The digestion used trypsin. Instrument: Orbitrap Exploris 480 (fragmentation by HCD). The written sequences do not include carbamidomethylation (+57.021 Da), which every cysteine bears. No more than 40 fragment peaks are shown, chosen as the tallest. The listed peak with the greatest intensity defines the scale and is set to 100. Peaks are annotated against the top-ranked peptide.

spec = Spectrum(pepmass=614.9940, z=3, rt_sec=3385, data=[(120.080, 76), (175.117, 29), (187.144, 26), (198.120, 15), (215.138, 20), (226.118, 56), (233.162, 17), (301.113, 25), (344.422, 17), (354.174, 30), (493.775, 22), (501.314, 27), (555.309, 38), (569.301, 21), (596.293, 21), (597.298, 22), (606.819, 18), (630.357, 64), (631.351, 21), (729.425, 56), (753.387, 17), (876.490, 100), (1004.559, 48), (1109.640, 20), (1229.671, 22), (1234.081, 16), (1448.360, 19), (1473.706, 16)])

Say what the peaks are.
mz,ion
876.490,y7
120.080,imm F
630.357,y5
729.425,y6
226.118,internal PQ
1004.559,y8
354.174,internal PQQ
175.117,y1
501.314,y4
187.144,a2
301.113,internal GEN
493.775,y8-H2O(2+)
1229.671,y10
597.298,b6-NH3
596.293,b6-H2O
215.138,b2
606.819,y10-NH3(2+)

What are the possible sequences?
LTGENVPQQFVENVLR
ID confidence: confident